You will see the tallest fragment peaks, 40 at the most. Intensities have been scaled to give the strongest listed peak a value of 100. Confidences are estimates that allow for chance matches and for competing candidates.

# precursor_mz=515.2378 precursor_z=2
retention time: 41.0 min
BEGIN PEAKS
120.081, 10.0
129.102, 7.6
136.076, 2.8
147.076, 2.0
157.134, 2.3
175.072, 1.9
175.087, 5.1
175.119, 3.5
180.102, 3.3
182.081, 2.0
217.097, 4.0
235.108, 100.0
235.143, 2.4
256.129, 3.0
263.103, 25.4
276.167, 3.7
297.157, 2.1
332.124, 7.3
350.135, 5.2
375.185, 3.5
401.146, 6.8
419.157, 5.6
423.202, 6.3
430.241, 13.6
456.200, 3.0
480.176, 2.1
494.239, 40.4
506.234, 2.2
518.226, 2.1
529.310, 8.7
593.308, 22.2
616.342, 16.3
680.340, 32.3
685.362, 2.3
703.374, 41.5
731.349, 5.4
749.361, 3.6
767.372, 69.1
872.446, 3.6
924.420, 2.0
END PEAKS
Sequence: DFSSVAM[Oxidation]TR - very strong, 99%
Elemental formula: C42H68N12O16S
Mass error: +1.3 ppm
Matched intensity: 88%
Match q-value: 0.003
Protein match: Kinesin-like protein KIF1B (KIF1B, O60333)
Residues: 1045-1053
Neutral mass: 1028.461 Da
Peaks accounted for: 175.119 y1, 276.167 y2, 423.202 y3, 494.239 y4, 593.308 y5, 297.157 y5 2+, 680.340 y6, 767.372 y7, 263.103 b2, 350.135 b3, 430.241 y4-CH4SO, 529.310 y5-CH4SO, 616.342 y6-CH4SO, 703.374 y7-CH4SO, 749.361 y7-H2O, 375.185 y7-H2O 2+, 332.124 b3-H2O, 419.157 b4-H2O, 518.226 b5-H2O, 235.108 a2, 506.234 p-H2O 2+, 147.076 int. SS-CO, 175.072 int. SS, 120.081 immonium F

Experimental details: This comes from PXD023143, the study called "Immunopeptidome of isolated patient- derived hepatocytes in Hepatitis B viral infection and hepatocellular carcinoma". Origin (species): Homo sapiens. The sample: extract: HLA-I bound peptides (immunoprecipitation). The experiment did not involve protease digestion of the sample. Setup: Orbitrap Fusion Lumos, HCD.